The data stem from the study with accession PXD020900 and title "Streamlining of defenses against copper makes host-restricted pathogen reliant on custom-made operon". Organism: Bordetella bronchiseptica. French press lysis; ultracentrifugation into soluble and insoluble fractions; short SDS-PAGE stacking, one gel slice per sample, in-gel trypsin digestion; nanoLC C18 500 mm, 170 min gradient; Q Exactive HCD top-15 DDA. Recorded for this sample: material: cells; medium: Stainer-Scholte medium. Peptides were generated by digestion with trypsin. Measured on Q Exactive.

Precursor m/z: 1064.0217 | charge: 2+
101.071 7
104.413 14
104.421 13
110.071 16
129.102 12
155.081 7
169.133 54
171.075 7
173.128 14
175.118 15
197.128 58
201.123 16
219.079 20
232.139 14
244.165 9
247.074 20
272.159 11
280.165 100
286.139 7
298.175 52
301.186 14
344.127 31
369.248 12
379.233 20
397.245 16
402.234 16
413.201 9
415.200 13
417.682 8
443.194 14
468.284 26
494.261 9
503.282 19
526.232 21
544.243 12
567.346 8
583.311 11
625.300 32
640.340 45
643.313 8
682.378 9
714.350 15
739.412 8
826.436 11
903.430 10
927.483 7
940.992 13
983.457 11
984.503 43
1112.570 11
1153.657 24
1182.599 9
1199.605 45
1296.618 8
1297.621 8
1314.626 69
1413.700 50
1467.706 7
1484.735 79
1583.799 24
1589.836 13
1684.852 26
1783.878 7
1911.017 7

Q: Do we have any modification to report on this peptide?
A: Negative.

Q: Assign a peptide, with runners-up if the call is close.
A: DMPVTVAVDSQGTSVHTTGPK [99%]

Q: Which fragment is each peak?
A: immonium Q 101.07, immonium H 110.07, y1-H2O 129.10, internal-GP 155.08, internal-PV-CO 169.13, internal-VT-CO 173.13, internal-PV 197.13, internal-VT 201.12, a2 219.08, y2 244.17, b2 247.07, internal-TVA 272.16, internal-PVT-H2O 280.17, internal-AVD 286.14, internal-PVT 298.18, y3 301.19, b3 344.13, internal-PVTV 397.25, y4 402.23, a4 415.20, b4 443.19, internal-PVTVA 468.28, y5 503.28, b5-H2O 526.23, b5 544.24, internal-PVTVAV 567.35, b6-H2O 625.30, y6 640.34, b6 643.31, b7 714.35, y7 739.41, y8 826.44, y9 927.48, y19 2+ 940.99, y10 984.50, y11 1112.57, y12 1199.61, y13-H2O 1296.62, y13-H2O iso1 1297.62, y13 1314.63, y14 1413.70, y15-NH3 1467.71, y15 1484.74, y16 1583.80, y17 1684.85